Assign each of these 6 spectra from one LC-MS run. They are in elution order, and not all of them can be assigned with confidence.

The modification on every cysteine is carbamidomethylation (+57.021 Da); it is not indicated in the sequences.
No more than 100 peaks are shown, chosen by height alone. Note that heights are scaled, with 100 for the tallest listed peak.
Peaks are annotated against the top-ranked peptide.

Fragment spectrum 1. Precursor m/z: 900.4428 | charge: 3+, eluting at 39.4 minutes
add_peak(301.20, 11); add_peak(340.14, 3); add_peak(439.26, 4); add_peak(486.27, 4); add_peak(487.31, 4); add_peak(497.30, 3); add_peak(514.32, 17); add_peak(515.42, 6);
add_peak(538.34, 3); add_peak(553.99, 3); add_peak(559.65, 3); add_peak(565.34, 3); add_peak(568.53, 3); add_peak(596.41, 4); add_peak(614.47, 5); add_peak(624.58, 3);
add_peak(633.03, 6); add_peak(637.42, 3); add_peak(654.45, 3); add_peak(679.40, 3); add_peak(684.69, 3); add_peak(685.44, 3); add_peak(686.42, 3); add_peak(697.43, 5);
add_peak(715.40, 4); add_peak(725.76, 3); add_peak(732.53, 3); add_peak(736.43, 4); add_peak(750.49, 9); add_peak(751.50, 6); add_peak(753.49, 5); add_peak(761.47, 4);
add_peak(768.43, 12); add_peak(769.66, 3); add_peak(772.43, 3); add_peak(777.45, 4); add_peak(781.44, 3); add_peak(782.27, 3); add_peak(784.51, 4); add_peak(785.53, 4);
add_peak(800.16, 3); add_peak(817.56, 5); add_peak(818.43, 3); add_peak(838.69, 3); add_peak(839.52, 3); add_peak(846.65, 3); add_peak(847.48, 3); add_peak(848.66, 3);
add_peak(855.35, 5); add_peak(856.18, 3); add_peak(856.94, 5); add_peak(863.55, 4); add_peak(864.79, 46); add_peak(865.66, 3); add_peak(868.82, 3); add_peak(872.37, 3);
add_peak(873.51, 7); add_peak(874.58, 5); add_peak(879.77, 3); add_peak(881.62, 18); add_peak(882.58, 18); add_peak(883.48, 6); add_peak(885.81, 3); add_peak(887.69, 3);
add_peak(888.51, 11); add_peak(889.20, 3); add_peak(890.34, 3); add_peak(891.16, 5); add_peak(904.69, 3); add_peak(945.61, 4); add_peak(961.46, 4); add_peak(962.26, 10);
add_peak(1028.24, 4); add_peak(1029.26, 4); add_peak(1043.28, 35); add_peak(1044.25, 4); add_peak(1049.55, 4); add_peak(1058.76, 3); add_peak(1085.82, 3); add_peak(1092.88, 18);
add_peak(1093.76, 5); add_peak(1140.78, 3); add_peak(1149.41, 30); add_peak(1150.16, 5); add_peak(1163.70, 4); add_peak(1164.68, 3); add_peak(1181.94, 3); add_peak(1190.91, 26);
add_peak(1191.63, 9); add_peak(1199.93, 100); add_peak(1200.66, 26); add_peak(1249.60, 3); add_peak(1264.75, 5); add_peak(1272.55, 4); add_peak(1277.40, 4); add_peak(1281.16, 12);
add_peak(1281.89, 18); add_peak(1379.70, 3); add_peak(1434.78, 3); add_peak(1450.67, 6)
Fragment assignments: 761.47 y6, 1049.55 y9, 1163.70 y10, 1264.75 y11, 1379.70 y12, 1450.67 y13, 1043.28 y18^2, 1092.88 y19^2, 1199.93 y21^2, 1281.16 y22^2, 301.20 b2, 614.47 b5, 777.45 b6, 1434.78 b12, 768.43 b13^2, 514.32 y4-NH3, 1190.91 y21-H2O^2, 596.41 b5-H2O, 873.51 b7-H2O, 1149.41 y20^2 or b20^2
What it could be:
  HYTLVYNPFLADTNSSNTEERVK via the M+1 peak: high, 99%
Formula: C119H180N32O40
Protein's organism: Bacillus subtilis
Neutral mass: 2698.307 Da (M+1 peak)

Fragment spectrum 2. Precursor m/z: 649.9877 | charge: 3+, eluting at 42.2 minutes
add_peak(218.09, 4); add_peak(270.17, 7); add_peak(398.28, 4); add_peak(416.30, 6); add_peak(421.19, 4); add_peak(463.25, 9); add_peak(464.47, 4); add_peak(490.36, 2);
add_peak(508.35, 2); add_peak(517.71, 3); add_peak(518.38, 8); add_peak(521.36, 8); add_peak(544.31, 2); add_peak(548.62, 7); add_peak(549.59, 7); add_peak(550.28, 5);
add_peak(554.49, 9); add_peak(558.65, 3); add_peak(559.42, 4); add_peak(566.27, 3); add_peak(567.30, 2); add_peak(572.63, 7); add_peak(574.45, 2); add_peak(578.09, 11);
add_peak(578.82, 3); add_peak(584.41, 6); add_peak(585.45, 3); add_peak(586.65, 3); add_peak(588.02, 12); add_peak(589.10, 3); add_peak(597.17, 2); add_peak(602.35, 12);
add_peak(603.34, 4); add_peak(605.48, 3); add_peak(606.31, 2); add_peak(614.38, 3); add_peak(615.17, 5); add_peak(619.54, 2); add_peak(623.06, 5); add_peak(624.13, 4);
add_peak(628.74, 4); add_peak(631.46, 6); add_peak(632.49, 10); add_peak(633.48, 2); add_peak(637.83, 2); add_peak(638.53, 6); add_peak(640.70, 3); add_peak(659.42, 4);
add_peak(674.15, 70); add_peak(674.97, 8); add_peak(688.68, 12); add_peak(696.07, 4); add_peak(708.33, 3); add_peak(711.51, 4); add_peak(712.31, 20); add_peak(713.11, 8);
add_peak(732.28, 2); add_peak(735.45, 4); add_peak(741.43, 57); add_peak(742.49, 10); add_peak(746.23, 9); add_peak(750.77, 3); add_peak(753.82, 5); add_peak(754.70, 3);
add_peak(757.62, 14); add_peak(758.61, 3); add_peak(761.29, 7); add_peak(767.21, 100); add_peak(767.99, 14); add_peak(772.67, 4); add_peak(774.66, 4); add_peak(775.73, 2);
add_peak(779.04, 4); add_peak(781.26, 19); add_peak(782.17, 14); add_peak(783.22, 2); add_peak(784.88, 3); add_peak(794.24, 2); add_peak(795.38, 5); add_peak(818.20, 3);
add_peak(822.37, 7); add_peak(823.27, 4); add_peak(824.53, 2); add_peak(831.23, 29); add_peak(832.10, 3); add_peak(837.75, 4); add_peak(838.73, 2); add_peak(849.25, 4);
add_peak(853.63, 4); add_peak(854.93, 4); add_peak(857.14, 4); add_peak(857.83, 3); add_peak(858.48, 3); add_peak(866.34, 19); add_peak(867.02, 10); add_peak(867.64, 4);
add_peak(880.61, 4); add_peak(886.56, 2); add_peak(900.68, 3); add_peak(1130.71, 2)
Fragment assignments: 218.09 y2, 588.02 y11^2, 674.15 y13^2, 767.21 y14^2, 831.23 y15^2, 578.09 y16^3, 416.30 b4, 602.35 b5, 659.42 b6, 746.23 a7, 554.49 b10^2 or y15^3, 866.34 y16^2 or b16^2, 603.34 b5 13C
What it could be:
  DTAQWGDFVSGPRVVDAK: high, 99%
Formula: C86H130N24O28
Protein's organism: Bacillus subtilis
Neutral mass: 1946.941 Da

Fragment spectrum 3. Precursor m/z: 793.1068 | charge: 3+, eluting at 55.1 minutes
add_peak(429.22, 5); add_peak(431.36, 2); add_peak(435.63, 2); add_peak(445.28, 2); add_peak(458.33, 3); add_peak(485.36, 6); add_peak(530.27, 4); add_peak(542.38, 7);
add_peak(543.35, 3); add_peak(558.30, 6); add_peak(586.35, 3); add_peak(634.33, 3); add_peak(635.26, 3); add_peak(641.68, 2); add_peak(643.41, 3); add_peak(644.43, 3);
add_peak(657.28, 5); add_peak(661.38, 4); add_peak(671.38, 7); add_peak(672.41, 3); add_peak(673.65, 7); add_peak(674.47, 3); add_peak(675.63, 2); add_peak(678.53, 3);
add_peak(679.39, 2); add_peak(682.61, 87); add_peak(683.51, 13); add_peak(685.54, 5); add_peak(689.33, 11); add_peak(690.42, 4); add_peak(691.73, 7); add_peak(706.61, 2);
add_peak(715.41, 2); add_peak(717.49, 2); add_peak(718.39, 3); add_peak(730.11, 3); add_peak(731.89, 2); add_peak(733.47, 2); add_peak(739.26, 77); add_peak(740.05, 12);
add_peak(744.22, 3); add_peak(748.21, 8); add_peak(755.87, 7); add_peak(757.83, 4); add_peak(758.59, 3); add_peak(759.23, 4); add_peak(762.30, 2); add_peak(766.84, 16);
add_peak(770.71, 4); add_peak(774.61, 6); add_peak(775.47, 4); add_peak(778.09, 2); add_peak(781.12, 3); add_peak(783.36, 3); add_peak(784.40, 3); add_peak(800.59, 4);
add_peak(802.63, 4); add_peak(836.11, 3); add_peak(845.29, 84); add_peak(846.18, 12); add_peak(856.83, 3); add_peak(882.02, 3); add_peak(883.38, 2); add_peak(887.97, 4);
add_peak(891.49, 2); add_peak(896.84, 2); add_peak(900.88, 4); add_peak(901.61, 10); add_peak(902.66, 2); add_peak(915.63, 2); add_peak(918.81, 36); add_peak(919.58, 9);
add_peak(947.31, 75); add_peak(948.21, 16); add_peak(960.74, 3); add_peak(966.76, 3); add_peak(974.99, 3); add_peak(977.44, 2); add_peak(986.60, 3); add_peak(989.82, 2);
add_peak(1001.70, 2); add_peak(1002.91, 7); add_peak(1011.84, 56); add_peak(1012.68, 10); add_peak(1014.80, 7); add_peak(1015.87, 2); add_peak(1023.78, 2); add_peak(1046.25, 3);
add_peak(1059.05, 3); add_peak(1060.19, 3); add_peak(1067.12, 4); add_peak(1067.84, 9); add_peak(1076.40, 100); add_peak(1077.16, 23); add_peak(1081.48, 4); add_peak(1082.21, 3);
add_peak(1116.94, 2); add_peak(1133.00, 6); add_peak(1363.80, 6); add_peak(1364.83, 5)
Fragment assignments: 685.54 y6, 800.59 y7, 915.63 y8, 1363.80 y12, 682.61 y12^2, 739.26 y13^2, 845.29 y15^2, 918.81 y16^2, 947.31 y17^2, 1011.84 y18^2, 1076.40 y19^2, 485.36 b4, 542.38 b5, 689.33 b6, 802.63 b7, 901.61 b8, 1014.80 b9, 543.35 b5 13C, 690.42 b6 13C, 902.66 b8 13C, 1015.87 b9 13C, 1364.83 y12 13C
What it could be:
  LLEEGFIVLPYTSDDVVLARK: high, 99%
Formula: C110H177N25O33
Protein's organism: Bacillus subtilis
Neutral mass: 2376.299 Da

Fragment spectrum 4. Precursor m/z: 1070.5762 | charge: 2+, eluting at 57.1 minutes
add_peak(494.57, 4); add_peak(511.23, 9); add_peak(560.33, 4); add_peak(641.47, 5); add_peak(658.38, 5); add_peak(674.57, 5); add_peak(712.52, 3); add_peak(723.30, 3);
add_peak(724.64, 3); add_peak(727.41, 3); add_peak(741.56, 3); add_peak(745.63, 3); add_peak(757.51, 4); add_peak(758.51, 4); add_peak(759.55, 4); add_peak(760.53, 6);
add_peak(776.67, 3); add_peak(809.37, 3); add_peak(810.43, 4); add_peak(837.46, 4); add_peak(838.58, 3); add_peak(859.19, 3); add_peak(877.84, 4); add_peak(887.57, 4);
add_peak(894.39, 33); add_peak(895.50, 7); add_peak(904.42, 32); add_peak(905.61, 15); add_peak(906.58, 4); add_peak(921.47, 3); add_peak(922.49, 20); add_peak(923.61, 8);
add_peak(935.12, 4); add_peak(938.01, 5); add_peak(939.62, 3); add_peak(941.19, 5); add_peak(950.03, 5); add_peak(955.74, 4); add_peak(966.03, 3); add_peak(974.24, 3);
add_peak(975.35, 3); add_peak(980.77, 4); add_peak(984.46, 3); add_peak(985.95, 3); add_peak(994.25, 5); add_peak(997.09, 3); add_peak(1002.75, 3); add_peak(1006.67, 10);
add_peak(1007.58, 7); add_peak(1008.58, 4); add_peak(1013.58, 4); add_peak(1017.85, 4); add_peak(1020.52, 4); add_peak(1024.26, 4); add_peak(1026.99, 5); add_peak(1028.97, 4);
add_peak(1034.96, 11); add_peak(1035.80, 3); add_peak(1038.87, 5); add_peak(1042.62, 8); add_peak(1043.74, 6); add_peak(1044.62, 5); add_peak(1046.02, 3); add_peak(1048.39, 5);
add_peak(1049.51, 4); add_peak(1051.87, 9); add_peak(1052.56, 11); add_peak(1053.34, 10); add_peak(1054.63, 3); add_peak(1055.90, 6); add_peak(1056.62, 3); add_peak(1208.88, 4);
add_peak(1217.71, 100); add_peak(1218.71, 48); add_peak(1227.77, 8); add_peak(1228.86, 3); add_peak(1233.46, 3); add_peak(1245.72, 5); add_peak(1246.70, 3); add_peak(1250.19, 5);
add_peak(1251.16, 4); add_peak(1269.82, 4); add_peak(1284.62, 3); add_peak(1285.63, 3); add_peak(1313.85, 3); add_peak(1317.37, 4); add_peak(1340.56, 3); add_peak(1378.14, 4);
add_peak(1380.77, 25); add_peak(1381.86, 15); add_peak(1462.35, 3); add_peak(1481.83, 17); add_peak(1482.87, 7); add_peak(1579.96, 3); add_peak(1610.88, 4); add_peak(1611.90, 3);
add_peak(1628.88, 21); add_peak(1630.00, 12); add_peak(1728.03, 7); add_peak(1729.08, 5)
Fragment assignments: 560.33 y5, 837.46 y7, 894.39 y8, 1217.71 y11, 1380.77 y12, 1481.83 y13, 1628.88 y14, 1728.03 y15, 511.23 b5, 658.38 b6, 922.49 b8, 1245.72 b11, 1579.96 b14, 1610.88 y14-H2O, 641.47 b6-NH3, 904.42 b8-H2O, 1227.77 b11-H2O, 895.50 y8 13C, 923.61 b8 13C, 1218.71 y11 13C, 1246.70 b11 13C, 1381.86 y12 13C, 1482.87 y13 13C, 1630.00 y14 13C, 1729.08 y15 13C
What it could be:
  GQIIVFTYPLIGNYGINEK via the M+1 peak: fairly high, 90%
Formula: C101H155N23O28
Protein's organism: Bacillus subtilis
Neutral mass: 2139.138 Da (M+1 peak)

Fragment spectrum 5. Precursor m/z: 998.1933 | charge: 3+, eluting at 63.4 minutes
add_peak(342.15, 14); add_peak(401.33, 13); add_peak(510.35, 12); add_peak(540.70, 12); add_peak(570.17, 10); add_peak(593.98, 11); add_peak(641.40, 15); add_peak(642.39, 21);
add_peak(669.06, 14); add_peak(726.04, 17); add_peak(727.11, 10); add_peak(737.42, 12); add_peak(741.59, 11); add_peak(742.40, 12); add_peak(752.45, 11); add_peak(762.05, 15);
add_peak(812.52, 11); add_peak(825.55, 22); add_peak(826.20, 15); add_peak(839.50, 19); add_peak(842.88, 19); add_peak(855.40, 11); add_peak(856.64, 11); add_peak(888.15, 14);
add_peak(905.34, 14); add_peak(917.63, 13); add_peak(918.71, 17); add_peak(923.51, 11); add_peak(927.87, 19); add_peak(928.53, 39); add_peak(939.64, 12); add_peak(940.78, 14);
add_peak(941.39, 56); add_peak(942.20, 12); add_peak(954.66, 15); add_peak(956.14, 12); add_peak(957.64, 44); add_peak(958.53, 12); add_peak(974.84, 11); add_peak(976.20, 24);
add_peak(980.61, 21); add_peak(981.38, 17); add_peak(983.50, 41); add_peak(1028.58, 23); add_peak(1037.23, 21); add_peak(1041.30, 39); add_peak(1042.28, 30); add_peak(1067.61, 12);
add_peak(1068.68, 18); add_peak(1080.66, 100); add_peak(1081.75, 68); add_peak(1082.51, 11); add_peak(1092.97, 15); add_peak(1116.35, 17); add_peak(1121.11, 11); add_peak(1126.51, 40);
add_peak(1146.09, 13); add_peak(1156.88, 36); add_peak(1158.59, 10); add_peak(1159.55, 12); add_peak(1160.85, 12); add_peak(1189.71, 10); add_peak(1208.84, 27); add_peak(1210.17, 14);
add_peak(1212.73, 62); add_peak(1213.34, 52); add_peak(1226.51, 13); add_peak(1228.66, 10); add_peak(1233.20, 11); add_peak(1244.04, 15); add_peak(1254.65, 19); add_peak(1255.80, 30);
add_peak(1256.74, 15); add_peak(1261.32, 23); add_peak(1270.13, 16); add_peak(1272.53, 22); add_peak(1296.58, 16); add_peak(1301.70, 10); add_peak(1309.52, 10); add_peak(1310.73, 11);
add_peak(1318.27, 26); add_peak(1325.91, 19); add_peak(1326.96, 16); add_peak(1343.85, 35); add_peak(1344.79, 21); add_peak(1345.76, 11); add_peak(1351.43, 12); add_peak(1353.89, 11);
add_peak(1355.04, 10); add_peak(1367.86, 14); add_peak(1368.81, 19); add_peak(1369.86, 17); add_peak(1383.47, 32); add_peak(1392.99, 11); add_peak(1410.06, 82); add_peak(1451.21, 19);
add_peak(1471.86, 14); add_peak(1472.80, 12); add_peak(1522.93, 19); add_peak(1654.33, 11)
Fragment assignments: 401.33 y3, 642.39 y5, 741.59 y6, 1080.66 y9, 1208.84 y10, 669.06 y11^2, 825.55 y14^2, 917.63 y16^2, 1226.51 y22^2, 342.15 b3, 742.40 b7, 1028.58 b10, 1159.55 b11, 1272.53 b12, 1343.85 b13, 1471.86 b14, 1410.06 b26^2, 1254.65 b12-H2O, 983.50 y8 or y17^2, 1126.51 y20^2 or b21^2, 1081.75 y9 13C, 1344.79 b13 13C, 1472.80 b14 13C
What it could be:
  NNILSQ[Deamidated]ASQAMLAQANQQPQNVLQLLR: low, 55%
  N[Deamidated]NILSQASQAMLAQANQQPQNVLQLLR: very low, 25%
  NN[Deamidated]ILSQASQAMLAQANQQPQNVLQLLR: very low, 10%
Localization is not certain.
Protein's organism: Bacillus subtilis
Neutral mass: 2991.558 Da

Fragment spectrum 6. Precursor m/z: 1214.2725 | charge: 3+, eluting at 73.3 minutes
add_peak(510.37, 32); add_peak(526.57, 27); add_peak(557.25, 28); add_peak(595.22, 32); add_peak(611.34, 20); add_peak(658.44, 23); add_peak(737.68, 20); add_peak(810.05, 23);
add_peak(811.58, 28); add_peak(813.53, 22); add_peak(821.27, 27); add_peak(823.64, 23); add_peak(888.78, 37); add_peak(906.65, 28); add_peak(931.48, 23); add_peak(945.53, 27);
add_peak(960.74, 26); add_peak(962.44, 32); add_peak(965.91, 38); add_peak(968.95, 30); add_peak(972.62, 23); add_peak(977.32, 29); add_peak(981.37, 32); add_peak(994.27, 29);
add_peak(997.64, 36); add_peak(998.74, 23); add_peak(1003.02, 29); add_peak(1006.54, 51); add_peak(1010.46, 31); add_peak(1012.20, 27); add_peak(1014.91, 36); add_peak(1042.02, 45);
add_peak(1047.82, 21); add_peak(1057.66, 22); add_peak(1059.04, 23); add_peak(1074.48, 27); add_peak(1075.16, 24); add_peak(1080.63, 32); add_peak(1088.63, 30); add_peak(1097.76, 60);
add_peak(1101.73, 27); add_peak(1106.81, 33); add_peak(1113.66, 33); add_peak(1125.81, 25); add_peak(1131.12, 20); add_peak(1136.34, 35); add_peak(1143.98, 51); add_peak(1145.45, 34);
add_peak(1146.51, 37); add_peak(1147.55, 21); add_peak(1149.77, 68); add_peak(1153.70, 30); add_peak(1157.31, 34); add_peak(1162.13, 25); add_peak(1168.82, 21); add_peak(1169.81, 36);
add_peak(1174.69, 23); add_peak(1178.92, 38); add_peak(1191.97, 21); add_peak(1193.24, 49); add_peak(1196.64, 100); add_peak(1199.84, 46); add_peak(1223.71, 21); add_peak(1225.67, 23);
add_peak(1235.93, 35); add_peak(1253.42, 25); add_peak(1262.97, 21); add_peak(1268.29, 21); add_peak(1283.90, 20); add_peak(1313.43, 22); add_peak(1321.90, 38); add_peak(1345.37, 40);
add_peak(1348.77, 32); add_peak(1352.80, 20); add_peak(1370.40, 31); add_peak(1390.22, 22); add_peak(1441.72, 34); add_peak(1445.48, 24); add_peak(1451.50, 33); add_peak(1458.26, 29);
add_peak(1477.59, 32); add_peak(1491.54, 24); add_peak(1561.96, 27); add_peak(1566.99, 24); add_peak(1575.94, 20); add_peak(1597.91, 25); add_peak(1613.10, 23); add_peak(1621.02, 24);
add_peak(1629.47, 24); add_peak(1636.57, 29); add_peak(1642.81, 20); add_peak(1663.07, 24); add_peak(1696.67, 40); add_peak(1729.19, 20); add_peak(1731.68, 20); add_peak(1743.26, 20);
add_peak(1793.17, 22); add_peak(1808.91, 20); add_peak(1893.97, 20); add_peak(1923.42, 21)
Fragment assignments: no assignments
What it could be: unassigned
Neutral mass: 3639.796 Da

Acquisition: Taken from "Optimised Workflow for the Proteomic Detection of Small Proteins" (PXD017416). Taxonomy: Bacillus subtilis subsp. subtilis str. 168. Conditions of this sample: strain: 168 trp+; material: cells (intracellular proteins); extract: Lys-C digest; method: LTQ Orbitrap Elite, CID. These are CID spectra. Fragment masses are of low resolution, good to about 0.5 m/z.